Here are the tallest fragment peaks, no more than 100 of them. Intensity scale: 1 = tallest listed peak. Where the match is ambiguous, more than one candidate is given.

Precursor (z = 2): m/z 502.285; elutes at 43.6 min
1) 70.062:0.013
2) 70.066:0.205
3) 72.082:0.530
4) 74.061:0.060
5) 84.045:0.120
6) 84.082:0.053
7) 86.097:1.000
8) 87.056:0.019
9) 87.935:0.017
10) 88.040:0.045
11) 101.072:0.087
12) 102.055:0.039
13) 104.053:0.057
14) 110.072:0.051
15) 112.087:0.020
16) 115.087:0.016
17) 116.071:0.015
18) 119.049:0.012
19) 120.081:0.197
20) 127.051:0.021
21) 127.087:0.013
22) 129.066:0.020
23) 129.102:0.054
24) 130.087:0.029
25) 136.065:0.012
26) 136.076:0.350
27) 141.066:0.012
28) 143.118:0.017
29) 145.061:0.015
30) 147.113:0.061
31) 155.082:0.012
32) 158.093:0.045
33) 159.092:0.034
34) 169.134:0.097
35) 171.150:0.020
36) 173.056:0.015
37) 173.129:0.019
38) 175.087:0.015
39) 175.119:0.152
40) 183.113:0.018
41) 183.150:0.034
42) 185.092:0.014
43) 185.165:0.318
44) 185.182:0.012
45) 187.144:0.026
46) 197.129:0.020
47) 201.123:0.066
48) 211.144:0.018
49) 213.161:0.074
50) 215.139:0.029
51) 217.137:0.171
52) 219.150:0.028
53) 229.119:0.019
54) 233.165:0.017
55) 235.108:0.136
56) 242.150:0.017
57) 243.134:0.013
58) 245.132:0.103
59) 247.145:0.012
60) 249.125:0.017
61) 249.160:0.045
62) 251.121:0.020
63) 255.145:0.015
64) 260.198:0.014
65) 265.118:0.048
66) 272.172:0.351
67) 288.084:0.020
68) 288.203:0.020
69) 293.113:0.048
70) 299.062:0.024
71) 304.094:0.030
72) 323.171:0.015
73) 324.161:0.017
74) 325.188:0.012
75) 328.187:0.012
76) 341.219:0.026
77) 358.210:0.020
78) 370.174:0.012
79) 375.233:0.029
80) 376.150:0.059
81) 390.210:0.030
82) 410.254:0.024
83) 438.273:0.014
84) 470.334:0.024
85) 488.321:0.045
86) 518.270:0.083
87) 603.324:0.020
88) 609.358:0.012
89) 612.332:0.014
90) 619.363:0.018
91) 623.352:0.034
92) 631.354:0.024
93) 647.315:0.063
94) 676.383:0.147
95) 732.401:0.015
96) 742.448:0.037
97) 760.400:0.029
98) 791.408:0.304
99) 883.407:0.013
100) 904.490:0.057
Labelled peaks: imm. L/I (86.097); imm. V (72.082); a2 (185.165); y7 (791.408); int(ML-CO) (217.137); y1 (175.119); y6 (676.383); int(ML) (245.132); b2 (213.161); int(TV) (201.123); imm. T (74.061); y8 (904.490); imm. M (104.053); imm. D (88.040); y1-NH3 (158.093); y4 (488.321); int(DGM) (304.094); y3 (375.233); int(LT) (215.139); int(LT-CO) (187.144); imm. R-NH3 (112.087); y3-NH3 (358.210); int(LT-H2O) (197.129); int(LD) (229.119); int(TV-CO) (173.129); y5 (619.363); int(TV-H2O) (183.113); int(DG) (173.056); int(DG-CO) (145.061); b3 (328.187)
Likeliest peptide: VLDGMLTVR
Confidence in the match: secure, 99%
Alternative assignments: none found
Calculated monoisotopic mass: 1002.5532 Da; Share of listed intensity explained: 53%; Measured neutral mass: 1002.555 Da; Residues whose order the peaks leave open: T7-V8

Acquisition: The enzyme used for digestion was trypsin. Fragment ions were generated by HCD.